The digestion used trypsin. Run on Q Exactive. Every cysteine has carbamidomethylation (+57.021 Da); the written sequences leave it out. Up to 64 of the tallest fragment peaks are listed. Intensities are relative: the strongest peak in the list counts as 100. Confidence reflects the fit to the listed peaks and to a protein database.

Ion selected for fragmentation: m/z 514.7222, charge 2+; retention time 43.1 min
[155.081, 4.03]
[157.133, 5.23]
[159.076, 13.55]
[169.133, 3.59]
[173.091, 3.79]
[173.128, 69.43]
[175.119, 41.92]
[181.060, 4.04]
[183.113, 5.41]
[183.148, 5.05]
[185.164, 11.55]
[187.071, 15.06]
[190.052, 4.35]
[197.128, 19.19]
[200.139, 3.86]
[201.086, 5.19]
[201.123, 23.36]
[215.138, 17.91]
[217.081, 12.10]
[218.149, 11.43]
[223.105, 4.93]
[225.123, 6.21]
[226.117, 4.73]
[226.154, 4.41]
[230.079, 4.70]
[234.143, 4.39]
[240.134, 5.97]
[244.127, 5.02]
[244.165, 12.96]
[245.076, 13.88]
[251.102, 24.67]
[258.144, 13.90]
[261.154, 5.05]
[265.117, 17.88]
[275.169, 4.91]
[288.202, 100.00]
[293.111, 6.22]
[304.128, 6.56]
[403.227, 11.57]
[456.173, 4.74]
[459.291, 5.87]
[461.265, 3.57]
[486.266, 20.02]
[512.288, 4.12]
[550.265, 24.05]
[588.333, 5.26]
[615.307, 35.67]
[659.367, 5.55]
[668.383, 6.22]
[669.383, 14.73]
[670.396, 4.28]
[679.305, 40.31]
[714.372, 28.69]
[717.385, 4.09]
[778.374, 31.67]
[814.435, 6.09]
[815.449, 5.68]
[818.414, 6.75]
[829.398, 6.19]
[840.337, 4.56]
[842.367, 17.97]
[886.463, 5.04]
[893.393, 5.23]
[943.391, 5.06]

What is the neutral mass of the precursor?
Subtract 1.00728 from the m/z and multiply the result by 2: 1027.430 Da.

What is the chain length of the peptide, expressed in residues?
Its length is 8 residues.

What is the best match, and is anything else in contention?
ADYEM[Oxidation]DIR
How sure: confident, 99%
Next best: nothing close

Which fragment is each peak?
159.076 a2, 175.119 y1, 187.071 b2, 288.202 y2, 403.227 y3, 486.266 y4-CH4SO, 550.265 y4, 615.307 y5-CH4SO, 679.305 y5, 778.374 y6-CH4SO, 842.367 y6, 893.393 y7-CH4SO

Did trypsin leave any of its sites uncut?
No missed sites.

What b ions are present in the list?
b2.